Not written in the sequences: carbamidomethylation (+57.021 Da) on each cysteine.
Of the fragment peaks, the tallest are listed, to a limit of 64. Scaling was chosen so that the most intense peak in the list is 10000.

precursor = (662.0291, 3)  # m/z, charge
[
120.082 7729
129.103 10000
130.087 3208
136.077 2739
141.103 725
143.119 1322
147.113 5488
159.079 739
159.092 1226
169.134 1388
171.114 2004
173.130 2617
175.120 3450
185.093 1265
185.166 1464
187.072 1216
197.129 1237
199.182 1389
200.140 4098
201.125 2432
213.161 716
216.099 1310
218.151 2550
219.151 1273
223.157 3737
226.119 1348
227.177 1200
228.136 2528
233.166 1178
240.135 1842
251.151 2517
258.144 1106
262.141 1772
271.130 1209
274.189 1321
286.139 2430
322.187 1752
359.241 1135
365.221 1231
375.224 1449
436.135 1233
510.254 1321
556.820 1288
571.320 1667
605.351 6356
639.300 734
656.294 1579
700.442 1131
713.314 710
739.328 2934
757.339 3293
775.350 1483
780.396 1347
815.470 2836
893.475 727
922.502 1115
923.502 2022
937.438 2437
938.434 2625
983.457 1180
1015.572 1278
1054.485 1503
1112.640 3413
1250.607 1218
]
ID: HILLEKPVAMNVTEFDK
Match confidence: probable, 90%
Also possible: none
Calculated mass: 1983.0499 Da
Precursor error: +7.8 ppm
Share of listed intensity explained: 29%
Observed mass: 1983.065 Da
What each peak is:
[
120.082 7729 "F immonium"
129.103 10000 "y1-18"
130.087 3208 "y1-17"
136.077 2739 "?"
141.103 725 "?"
143.119 1322 "?"
147.113 5488 "y1"
159.079 739 "?"
159.092 1226 "?"
169.134 1388 "?"
171.114 2004 "?"
173.130 2617 "?"
175.120 3450 "?"
185.093 1265 "?"
185.166 1464 "?"
187.072 1216 "?"
197.129 1237 "?"
199.182 1389 "?"
200.140 4098 "?"
201.125 2432 "?"
213.161 716 "?"
216.099 1310 "?"
218.151 2550 "?"
219.151 1273 "?"
223.157 3737 "a2"
226.119 1348 "?"
227.177 1200 "?"
228.136 2528 "?"
233.166 1178 "?"
240.135 1842 "?"
251.151 2517 "b2"
258.144 1106 "?"
262.141 1772 "y2"
271.130 1209 "?"
274.189 1321 "?"
286.139 2430 "?"
322.187 1752 "?"
359.241 1135 "?"
365.221 1231 "?"
375.224 1449 "?"
436.135 1233 "?"
510.254 1321 "?"
556.820 1288 "?"
571.320 1667 "?"
605.351 6356 "?"
639.300 734 "y5"
656.294 1579 "?"
700.442 1131 "?"
713.314 710 "?"
739.328 2934 "?"
757.339 3293 "?"
775.350 1483 "?"
780.396 1347 "?"
815.470 2836 "?"
893.475 727 "?"
922.502 1115 "?"
923.502 2022 "?"
937.438 2437 "?"
938.434 2625 "?"
983.457 1180 "y8"
1015.572 1278 "?"
1054.485 1503 "y9"
1112.640 3413 "?"
1250.607 1218 "y11"
]

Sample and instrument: Taxonomy: Arabidopsis thaliana. Experimental condition: strain: Col-0; genotype: wild type; material: seedlings (cotyledons); treatment: lincomycin; time: 6 days after sowing; extract: soluble protein fraction. Digestion enzyme: trypsin. Instrument | Q Exactive.